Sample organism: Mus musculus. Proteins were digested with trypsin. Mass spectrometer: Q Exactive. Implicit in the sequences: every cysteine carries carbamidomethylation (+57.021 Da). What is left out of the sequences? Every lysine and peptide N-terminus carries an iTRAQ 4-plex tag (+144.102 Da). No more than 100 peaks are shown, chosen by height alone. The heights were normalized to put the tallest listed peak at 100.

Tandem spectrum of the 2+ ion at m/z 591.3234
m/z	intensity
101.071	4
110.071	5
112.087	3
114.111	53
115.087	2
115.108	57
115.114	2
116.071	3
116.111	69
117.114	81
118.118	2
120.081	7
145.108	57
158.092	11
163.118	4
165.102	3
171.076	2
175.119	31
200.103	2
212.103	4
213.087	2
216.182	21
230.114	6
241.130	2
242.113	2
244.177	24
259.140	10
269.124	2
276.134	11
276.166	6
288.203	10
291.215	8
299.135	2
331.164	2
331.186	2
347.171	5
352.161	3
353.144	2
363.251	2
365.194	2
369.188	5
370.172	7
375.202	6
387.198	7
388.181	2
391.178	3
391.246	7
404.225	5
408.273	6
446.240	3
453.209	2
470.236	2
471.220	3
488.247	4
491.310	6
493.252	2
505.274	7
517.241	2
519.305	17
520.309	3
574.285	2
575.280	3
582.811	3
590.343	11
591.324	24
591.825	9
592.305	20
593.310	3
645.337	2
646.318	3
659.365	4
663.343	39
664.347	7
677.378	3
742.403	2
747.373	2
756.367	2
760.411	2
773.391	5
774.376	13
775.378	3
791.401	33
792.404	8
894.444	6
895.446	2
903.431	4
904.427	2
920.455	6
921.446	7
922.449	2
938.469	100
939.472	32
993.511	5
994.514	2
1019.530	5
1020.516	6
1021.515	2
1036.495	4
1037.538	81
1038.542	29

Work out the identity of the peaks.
[(175.12, "y1"), (276.17, "y2"), (404.23, "y3"), (505.27, "y4"), (663.34, "y6"), (791.40, "y7"), (938.47, "y8"), (244.18, "b1"), (391.25, "b2"), (519.31, "b3"), (677.38, "b5"), (158.09, "y1-NH3"), (259.14, "y2-NH3"), (387.20, "y3-NH3"), (488.25, "y4-NH3"), (575.28, "y5-NH3"), (645.34, "y6-H2O"), (646.32, "y6-NH3"), (773.39, "y7-H2O"), (774.38, "y7-NH3"), (920.46, "y8-H2O"), (921.45, "y8-NH3"), (659.37, "b5-H2O"), (760.41, "b6-H2O"), (216.18, "a1"), (363.25, "a2"), (491.31, "a3"), (582.81, "parent-NH3^2"), (591.32, "parent^2"), (200.10, "internal-QA"), (212.10, "internal-TQ-H2O"), (230.11, "internal-TQ"), (276.13, "internal-FQ"), (331.16, "internal-TQT"), (347.17, "internal-FQA"), (388.18, "internal-QAST"), (101.07, "imm Q"), (112.09, "imm R-NH3"), (120.08, "imm F"), (145.11, "whole tag"), (114.11, "reporter ion"), (115.11, "reporter ion"), (115.11, "reporter ion"), (116.11, "reporter ion"), (117.11, "reporter ion"), (118.12, "reporter ion iso1"), (520.31, "b3 iso1"), (591.83, "parent^2 iso1"), (664.35, "y6 iso1"), (775.38, "y7-NH3 iso1"), (792.40, "y7 iso1"), (922.45, "y8-NH3 iso1"), (939.47, "y8 iso1")]

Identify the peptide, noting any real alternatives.
#1 VFQASTQTR | 99%

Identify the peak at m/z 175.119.
m/z 175.119 corresponds to y1, i.e. the last residue (R), charge 1+.

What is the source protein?
Myeloid leukemia factor 1 (Mlf1, Q9QWV4), residues 123 to 131.

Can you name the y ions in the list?
y1, y2, y3, y4, y6, y7 and y8.

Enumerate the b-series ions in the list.
b1, b2, b3 and b5.